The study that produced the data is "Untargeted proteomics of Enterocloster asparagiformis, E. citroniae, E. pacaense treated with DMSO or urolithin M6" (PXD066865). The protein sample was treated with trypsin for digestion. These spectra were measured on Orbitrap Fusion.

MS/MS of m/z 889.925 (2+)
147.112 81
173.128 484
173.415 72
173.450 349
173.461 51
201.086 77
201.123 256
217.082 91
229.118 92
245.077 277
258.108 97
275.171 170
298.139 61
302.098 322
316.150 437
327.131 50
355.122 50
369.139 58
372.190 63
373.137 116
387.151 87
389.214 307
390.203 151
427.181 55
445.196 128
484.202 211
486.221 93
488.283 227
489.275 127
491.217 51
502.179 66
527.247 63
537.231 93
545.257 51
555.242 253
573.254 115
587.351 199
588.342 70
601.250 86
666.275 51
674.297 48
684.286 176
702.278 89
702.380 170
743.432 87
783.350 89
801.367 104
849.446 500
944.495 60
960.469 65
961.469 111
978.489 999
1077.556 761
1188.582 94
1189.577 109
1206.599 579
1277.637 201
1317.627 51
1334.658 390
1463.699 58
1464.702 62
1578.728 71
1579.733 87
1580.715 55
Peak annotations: y1 +K = 147.112; y3 +GA = 275.171; y4 +N = 389.214; y5 +V = 488.283; y6 +V = 587.351; y7 +D = 702.380; y8 +F = 849.446; y9 +E = 978.489; y10 +V = 1077.556; y11 +E = 1206.599; y12 +A = 1277.637; y13 +G = 1334.658; y14 +E = 1463.699; y15 +D = 1578.728; b2 +SL = 201.123; b3 +D = 316.150; b4 +E = 445.196; b6 +GA = 573.254; b8 +EV = 801.367; y4-NH3 = 372.190; y9-NH3 = 961.469; y11-H2O = 1188.582; y11-NH3 = 1189.577; y13-NH3 = 1317.627; b3-H2O = 298.139; b4-H2O = 427.181; b5-H2O = 484.202; b6-H2O = 555.242; b7-H2O = 684.286; b8-H2O = 783.350; a2 = 173.128; a6 = 545.257; internal AE = 201.086; internal DE-CO = 217.082; internal LD = 229.118; internal DE = 245.077; internal EGA = 258.108; internal DEG = 302.098; internal DEGA = 373.137; internal EGAE = 387.151; internal VEFD = 491.217; y14 isotope = 1464.702; y15 isotope = 1579.733
Candidate sequences:
1. SLDEGAEVEFDVVNGAK | confident, 99%
PTMs: none
Cleavages seen: 14 of 16
Protein's organism: Enterocloster citroniae
Measured neutral mass: 1777.835 Da